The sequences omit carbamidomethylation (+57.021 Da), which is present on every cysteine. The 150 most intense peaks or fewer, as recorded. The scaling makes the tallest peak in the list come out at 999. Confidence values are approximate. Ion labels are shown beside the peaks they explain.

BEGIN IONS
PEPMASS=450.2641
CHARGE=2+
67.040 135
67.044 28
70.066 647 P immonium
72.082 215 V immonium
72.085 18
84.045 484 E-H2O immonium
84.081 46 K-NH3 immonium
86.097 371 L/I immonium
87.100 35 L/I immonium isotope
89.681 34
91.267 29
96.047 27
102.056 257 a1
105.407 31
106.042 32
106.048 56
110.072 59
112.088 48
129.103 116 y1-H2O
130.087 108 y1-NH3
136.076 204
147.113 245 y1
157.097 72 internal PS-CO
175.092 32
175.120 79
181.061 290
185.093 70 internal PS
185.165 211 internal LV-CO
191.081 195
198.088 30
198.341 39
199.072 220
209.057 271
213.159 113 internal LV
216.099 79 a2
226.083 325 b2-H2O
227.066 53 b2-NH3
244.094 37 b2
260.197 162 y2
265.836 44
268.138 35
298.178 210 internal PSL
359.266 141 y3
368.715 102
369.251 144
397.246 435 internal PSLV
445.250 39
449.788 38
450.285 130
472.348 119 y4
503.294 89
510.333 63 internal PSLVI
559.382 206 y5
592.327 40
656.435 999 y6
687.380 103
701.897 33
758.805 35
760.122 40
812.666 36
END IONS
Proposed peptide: ENPSLVIK
Match probability: 99%
Modifications: none
Calculated monoisotopic mass: 898.5124 Da
Precursor mass error: +1.4 ppm
Intensity explained: 68%
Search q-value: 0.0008
Source protein: Large ribosomal subunit protein uL10 (rplJ, A0ABY3Z5P5)
Protein positions: 98-105
Organism: Streptomyces rimosus
Neutral mass: 898.514 Da

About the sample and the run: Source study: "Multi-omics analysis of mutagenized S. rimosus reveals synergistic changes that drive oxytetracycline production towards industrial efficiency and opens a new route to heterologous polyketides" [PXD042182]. In terms of species, the sample is from Streptomyces rimosus subsp. rimosus. Sample details: material: cells. The sample was digested using trypsin. Run on Q Exactive HF. Fragment peaks have been charge-reduced to 1+ wherever their charge could be determined.